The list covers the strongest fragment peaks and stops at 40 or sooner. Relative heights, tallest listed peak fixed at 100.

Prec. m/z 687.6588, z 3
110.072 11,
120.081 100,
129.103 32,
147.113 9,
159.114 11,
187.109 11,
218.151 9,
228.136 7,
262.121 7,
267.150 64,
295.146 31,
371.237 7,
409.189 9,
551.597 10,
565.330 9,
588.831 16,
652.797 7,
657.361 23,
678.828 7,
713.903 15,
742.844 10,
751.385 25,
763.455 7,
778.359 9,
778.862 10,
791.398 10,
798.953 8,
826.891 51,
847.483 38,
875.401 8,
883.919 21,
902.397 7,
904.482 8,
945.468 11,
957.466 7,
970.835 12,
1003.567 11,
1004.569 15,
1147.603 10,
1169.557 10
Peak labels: 110.07 imm. H, 120.08 imm. F, 129.10 y1-H2O, 147.11 y1, 218.15 y2, 262.12 internal FN, 267.15 a2, 295.15 b2, 409.19 b3, 551.60 y15^3, 742.84 y13^2, 751.39 y7, 778.36 y14^2, 778.86 y14^2 M+1, 826.89 y15^2, 875.40 y16-NH3^2, 883.92 y16^2, 945.47 y9, 1169.56 y11
Best candidate: FFNPAEWSHGHPSFAMAK
Estimated confidence: very high
Modifications: none | Molecular formula: C97H129N25O24S | Precursor error: +8.9 ppm | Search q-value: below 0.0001 | Species: Acididesulfobacillus acetoxydans | Neutral mass: 2059.955 Da

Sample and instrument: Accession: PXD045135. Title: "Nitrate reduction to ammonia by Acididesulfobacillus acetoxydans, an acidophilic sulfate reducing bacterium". Species sampled: Acididesulfobacillus acetoxydans. Sample details: strain: DSM 29876; material: cells; medium: anoxic basal medium with glycerol and yeast extract; time: mid-exponential phase; treatment: nitrate as electron acceptor (20 mM nitrate). The protease here was trypsin. The fragmentation method was HCD, and the measurements were made on Orbitrap Exploris 480.